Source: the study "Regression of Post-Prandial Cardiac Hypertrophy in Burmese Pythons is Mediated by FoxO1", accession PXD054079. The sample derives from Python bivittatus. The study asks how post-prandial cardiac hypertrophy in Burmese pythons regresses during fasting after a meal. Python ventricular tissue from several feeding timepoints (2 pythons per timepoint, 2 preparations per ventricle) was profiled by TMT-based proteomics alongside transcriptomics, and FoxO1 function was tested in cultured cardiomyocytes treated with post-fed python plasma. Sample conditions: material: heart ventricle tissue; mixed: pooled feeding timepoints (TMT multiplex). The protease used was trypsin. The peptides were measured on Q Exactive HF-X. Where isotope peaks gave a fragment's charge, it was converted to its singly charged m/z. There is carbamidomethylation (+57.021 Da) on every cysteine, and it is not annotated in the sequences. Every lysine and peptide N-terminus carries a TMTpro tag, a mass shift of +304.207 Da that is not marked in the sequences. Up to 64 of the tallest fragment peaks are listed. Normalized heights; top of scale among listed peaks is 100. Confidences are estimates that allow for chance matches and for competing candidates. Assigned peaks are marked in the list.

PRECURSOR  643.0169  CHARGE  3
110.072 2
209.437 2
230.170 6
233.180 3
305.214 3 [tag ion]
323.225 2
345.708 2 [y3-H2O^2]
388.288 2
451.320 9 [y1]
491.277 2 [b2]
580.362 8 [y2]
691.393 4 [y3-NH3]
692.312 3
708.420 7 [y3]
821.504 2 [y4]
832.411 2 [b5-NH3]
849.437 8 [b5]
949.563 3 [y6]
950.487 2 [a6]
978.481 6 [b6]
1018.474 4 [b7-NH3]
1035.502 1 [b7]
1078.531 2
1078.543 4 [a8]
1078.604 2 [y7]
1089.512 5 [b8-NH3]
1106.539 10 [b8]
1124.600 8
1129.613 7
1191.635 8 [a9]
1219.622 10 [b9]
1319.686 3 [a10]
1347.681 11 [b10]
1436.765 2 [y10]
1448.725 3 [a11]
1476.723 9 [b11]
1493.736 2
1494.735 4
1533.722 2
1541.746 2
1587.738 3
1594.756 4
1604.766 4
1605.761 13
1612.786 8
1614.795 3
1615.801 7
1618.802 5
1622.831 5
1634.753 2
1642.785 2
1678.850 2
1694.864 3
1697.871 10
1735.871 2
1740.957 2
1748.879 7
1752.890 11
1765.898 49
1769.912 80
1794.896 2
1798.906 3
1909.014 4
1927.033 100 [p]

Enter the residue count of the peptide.
Its length is 12 residues.

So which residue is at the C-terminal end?
Lysine, i.e. K.

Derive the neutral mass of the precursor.
M = (m/z − 1.00728) × 3 = 1926.029 Da.

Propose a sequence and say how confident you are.
- GERSDEGAIQEK [99%]

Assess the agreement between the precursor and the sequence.
Against the calculated m/z of 643.0174, the error is -0.8 ppm.

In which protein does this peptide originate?
Myotilin isoform X1 (MYOT, A0A9F2NW81), residues 254 to 265.

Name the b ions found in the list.
b2, b5, b6, b7, b8, b9, b10 and b11.